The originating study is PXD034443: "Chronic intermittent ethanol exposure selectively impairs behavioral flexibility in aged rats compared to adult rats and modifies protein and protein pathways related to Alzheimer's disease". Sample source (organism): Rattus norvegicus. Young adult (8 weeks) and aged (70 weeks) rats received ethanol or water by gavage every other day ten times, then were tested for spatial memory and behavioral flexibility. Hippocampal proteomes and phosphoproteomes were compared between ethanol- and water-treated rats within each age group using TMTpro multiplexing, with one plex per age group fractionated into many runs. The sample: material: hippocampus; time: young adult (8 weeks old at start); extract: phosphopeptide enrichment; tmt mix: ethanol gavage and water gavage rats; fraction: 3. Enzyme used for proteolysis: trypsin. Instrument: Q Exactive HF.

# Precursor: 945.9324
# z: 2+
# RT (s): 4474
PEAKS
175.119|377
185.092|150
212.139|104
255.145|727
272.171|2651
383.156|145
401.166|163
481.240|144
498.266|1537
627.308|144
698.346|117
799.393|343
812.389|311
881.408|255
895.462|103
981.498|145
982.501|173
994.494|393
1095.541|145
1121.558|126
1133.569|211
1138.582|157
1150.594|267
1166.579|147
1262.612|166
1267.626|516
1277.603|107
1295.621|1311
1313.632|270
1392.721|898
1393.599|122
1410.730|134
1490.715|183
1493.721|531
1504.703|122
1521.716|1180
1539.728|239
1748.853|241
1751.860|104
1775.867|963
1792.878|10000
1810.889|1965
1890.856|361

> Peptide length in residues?
16 residues in total.

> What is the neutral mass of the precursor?
Evaluating 2 × (m/z − 1.00728) gives 1889.850 Da.

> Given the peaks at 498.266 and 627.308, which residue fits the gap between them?
Delta = 129.042; match: glutamate (E) (residue mass 129.043).

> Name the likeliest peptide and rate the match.
[Acetyl]-AATDLERIS[Phospho]NAEPEPR, near certain

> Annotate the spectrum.
175.119: y1, 272.171: y2, 498.266: y4, 627.308: y5, 698.346: y6, 812.389: y7, 185.092: b2, 401.166: b4, 799.393: b7, 1393.599: b12, 255.145: y2-17, 481.240: y4-17, 881.408: y8-98, 994.494: y9-98, 1150.594: y10-98, 1392.721: y12-98, 383.156: b4-18, 981.498: b9-98, 1095.541: b10-98, 1166.579: b11-98, 1295.621: b12-98, 1521.716: b14-98, 1890.856: p, 982.501: b9-98 M+1

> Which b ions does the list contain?
b2, b4, b7 and b12.

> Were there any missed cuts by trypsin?
1 left uncut: after R7.

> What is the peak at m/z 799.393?
The ion b7 accounts for m/z 799.393: the first 7 residues (AATDLER), charge 1+.